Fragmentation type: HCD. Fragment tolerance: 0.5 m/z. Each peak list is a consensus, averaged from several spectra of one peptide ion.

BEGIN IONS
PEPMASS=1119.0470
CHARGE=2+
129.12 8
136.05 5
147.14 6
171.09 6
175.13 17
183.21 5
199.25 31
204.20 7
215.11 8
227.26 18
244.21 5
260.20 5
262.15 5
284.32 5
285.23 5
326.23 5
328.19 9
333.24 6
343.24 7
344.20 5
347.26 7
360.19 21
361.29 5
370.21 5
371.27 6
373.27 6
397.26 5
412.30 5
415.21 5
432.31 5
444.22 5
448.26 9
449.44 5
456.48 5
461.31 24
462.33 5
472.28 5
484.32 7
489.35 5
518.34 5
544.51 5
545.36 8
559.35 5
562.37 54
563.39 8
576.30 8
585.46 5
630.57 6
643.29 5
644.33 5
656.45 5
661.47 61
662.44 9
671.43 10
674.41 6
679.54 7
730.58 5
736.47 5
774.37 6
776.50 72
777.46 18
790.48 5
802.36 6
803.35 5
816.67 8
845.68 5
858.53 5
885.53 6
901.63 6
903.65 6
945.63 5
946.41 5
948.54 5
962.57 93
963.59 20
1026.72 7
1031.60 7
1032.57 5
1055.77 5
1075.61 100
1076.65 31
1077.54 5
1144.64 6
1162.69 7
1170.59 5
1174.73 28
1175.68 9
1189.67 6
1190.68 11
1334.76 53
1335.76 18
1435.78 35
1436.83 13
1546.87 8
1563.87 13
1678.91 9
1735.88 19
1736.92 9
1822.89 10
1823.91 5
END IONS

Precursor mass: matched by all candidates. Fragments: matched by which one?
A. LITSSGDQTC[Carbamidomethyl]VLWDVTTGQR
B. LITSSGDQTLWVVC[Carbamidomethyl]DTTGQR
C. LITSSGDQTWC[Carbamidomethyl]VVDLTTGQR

A.

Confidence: almost certain
Matched peaks: y(1) = 175.13, a(2) = 199.25, b(2) = 227.26, y(2)-18 = 285.23, b(3) = 328.19, y(3)-17 = 343.24, y(3) = 360.19, y(3) isotope = 361.29, b(4)-18 = 397.26, b(4) = 415.21, y(4)-17 = 444.22, y(4) = 461.31, y(4) isotope = 462.33, b(5)-18 = 484.32, y(5)-17 = 545.36, b(6) = 559.35, y(5) = 562.37, y(5) isotope = 563.39, b(7)-18 = 656.45, y(6) = 661.47, y(6) isotope = 662.44, b(7) = 674.41, y(7) = 776.50, y(7) isotope = 777.46, b(8) = 802.36, b(9)-18 = 885.53, y(8) = 962.57, y(8) isotope = 963.59, y(9) = 1075.61, y(9) isotope = 1076.65, b(11)-18 = 1144.64, b(11) = 1162.69, y(10) = 1174.73, y(10) isotope = 1175.68, y(11) = 1334.76, y(11) isotope = 1335.76, y(12) = 1435.78, y(12) isotope = 1436.83, y(13)-17 = 1546.87, y(13) = 1563.87, y(14) = 1678.91, y(15) = 1735.88, y(15) isotope = 1736.92, y(16) = 1822.89, y(16) isotope = 1823.91